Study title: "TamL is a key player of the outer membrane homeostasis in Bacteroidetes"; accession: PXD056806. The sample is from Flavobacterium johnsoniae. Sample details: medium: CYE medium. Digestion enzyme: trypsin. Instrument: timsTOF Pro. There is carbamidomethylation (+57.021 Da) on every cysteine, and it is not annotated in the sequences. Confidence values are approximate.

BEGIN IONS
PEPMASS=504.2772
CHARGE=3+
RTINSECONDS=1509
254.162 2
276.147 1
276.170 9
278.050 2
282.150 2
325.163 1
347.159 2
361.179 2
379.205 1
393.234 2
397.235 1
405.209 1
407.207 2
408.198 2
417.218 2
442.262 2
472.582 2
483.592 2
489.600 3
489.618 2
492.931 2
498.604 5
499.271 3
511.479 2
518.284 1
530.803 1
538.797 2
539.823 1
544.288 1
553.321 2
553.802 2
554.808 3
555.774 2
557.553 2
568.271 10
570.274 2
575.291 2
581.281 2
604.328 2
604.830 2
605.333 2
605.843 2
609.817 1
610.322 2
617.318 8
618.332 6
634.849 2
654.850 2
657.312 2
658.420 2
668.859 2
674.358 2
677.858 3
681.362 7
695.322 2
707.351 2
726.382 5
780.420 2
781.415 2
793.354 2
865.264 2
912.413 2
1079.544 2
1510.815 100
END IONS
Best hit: RSYRAPVIYETR
How sure: 0.99
PTMs: none; Chemical formula: C67H107N21O19; Monoisotopic mass: 1509.8052 Da; Precursor mass error: +3.0 ppm; Explained intensity: 65%; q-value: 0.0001; Source protein: DUF3300 domain-containing protein (SAMN05444388_102334, A0A1M5J0N9); Residues: 204-215; Precursor neutral mass: 1509.810 Da
Marked peaks: [(276.170, "y2"), (379.205, "a3"), (405.209, "y3"), (407.207, "b3"), (498.604, "precursor-17^3+"), (544.288, "y9-17^2+"), (553.802, "b9^2+"), (568.271, "y4"), (609.817, "b10-17^2+"), (610.322, "b10-17^2+ 13C"), (617.318, "b5-17"), (618.332, "b10^2+"), (668.859, "b11^2+"), (677.858, "y11^2+"), (681.362, "y5"), (780.420, "y6"), (1510.815, "precursor")]